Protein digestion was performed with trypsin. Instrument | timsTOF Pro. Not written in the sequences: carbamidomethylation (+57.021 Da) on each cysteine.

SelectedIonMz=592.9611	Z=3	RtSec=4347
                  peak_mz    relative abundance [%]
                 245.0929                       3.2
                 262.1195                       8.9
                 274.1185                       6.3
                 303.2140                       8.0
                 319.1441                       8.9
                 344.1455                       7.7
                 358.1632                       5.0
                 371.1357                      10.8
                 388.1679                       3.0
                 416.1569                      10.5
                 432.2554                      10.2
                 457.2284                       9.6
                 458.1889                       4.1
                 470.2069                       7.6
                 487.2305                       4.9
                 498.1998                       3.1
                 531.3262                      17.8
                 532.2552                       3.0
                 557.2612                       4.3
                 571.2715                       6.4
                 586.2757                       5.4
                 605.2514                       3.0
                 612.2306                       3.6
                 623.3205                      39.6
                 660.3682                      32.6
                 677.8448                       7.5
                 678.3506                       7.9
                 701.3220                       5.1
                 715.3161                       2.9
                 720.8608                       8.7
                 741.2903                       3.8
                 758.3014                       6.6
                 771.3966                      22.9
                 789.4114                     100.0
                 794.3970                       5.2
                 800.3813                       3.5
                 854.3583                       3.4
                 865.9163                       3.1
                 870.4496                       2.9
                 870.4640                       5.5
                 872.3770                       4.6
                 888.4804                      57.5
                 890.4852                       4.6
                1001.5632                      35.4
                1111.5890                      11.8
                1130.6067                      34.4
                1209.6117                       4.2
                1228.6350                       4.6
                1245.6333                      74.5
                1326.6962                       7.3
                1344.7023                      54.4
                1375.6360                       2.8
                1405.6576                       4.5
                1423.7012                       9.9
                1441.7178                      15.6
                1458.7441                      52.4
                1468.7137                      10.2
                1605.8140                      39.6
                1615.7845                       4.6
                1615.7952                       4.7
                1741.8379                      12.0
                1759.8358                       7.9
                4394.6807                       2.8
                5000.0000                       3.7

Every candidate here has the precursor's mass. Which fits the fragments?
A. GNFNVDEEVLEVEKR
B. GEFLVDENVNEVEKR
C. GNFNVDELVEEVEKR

The answer is C. Number of matched b and y ions: 13 for A, 4 for B and 15 for C.

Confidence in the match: 99%
Fragment assignments: 789.4114 -> y6; 1245.6333 -> y10; 888.4804 -> y7; 1344.7023 -> y11; 1458.7441 -> y12; 623.3205 -> y10++; 1605.8140 -> y13; 1001.5632 -> y8; 1130.6067 -> y9; 660.3682 -> y5; 771.3966 -> y6-H2O; 531.3262 -> y4; 1441.7178 -> y12-NH3; 416.1569 -> b4-NH3; 432.2554 -> y3; 457.2284 -> int(VDEL); 262.1195 -> int(NF); 319.1441 -> b3; 303.2140 -> y2; 344.1455 -> int(VDE); 1326.6962 -> y11-H2O; 870.4640 -> y7-H2O; 358.1632 -> int(DEL); 872.3770 -> b8-NH3; 458.1889 -> int(NVDE); 532.2552 -> b5